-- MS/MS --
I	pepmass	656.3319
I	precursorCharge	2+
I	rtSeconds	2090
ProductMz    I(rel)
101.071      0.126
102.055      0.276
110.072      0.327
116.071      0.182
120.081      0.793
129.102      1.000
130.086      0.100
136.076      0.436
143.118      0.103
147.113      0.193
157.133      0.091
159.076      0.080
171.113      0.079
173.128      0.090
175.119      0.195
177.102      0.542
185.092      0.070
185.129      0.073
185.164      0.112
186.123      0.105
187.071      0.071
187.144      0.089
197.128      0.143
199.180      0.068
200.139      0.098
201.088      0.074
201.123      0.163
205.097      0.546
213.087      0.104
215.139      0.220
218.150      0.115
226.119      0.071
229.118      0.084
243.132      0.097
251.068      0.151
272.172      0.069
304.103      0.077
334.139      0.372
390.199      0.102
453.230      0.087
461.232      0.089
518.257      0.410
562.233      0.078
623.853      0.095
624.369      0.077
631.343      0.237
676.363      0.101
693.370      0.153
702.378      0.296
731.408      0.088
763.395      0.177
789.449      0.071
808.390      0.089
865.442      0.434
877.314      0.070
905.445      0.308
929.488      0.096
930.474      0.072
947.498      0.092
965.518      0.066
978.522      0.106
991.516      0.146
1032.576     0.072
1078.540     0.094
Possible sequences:
#1 GFEIYAIGAGDAK, probability 0.99
Formula: C60H90N14O19
Cleavages seen: 10 of 12
Order not fixed by the main ion series: G1-F2, G10-D11
Fragment annotation:
- y1-H2O, 129.10
- imm F, 120.08
- b2, 205.10
- a2, 177.10
- imm Y, 136.08
- y9, 865.44
- y6, 518.26
- b3, 334.14
- y8, 702.38
- imm E, 102.06
- y7, 631.34
- internal-EI-CO, 215.14
- y1, 147.11
- y2-NH3, 201.12
- y2, 218.15
- y10, 978.52
- internal-IG-CO, 143.12
- y4, 390.20
- y1-NH3, 130.09
- y2-H2O, 200.14
- internal-EI, 243.13
- internal-AI-CO, 157.13
- y5, 461.23
- internal-DA-CO, 159.08
- internal-IG, 171.11
- internal-AI, 185.13
- internal-DA, 187.07

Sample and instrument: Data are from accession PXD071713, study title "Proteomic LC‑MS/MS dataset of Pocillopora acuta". Taxon: Pocillopora acuta. Sample conditions: material: whole larvae (pool of 10); time: planula larva. Proteins were subjected to digestion with trypsin. Spectra from Q Exactive HF, fragmentation method HCD.